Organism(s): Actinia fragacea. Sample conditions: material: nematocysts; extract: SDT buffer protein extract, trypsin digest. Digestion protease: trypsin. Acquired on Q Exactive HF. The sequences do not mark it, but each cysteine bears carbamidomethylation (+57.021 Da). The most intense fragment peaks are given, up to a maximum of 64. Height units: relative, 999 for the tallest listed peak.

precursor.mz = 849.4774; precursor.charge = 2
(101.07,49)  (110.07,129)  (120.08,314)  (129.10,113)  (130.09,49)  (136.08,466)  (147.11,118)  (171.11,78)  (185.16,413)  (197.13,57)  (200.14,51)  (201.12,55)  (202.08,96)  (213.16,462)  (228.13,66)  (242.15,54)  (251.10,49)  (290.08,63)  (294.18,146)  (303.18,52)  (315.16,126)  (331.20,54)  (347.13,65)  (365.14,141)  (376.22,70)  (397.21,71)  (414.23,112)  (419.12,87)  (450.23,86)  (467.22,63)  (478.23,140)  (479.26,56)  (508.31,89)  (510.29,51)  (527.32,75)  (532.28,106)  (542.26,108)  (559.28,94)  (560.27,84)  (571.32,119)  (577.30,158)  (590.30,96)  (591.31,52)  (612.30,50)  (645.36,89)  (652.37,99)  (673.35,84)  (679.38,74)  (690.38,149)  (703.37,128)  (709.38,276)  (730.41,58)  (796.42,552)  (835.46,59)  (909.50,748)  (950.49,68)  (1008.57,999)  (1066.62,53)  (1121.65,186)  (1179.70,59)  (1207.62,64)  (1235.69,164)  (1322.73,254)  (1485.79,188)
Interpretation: VLYSNIVLSGGSTLFK
Confidence in the match: 99%
Modified residues: none; Calculated monoisotopic mass: 1696.9400 Da; Matched intensity: 76%; Bond coverage: 12 of 15; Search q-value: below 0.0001
Marked peaks:
120.08 immonium F
129.10 y1-H2O
130.09 y1-NH3
136.08 immonium Y
147.11 y1
185.16 a2
200.14 NI-CO internal
201.12 LS internal
202.08 SN internal
213.16 b2
228.13 NI internal
251.10 YS internal
294.18 y2
315.16 SNI internal
347.13 YSN-H2O internal
365.14 YSN internal
376.22 b3
414.23 SNIV internal
478.23 LYSN internal
508.31 y4
559.28 b5-H2O
560.27 b5-NH3
577.30 b5
652.37 y6
673.35 b6-NH3
690.38 b6
709.38 y7
796.42 y8
909.50 y9
1008.57 y10
1121.65 y11
1235.69 y12
1322.73 y13
1485.79 y14